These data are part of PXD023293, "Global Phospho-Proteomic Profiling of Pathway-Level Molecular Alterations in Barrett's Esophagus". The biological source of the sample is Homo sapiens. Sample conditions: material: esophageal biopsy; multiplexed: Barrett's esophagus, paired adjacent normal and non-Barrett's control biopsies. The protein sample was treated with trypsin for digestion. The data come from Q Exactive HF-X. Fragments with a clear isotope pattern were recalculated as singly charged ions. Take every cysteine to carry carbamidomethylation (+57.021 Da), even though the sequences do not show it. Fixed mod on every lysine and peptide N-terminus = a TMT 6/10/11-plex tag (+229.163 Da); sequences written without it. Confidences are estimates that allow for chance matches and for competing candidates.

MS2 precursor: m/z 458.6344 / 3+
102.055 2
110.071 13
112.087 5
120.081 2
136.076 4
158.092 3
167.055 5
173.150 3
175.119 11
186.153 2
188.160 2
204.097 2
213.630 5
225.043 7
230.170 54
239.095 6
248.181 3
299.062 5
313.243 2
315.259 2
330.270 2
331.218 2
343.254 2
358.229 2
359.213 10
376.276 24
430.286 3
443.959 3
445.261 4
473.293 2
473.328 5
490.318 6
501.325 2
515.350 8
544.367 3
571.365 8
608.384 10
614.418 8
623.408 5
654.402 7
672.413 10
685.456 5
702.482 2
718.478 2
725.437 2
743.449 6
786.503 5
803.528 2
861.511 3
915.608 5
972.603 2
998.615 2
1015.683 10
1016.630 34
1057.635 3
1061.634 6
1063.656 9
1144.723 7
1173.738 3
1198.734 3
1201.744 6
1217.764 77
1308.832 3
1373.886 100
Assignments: y1 (376.276) | y4 (702.482) | y5 (803.528) | y7 (1015.683) | b1 (359.213) | b3 (571.365) | b4 (672.413) | b5 (743.449) | b7 (998.615) | y2-NH3 (515.350) | y3-NH3 (614.418) | y4-NH3 (685.456) | y5-NH3 (786.503) | b4-H2O (654.402) | b5-H2O (725.437) | a1 (331.218) | a2 (430.286) | prec (1373.886) | Imm-E (102.055) | Imm-R-NH3 (112.087) | whole tag (230.170)
Putative peptide: EVITAVRK, 99%
Elemental formula: C56[13C]8H114N14[15N]2O16; Matched intensity: 49%; Protein: Collagen alpha-3(VI) chain (COL6A3, P12111); Residues: 507-514; Organism: Homo sapiens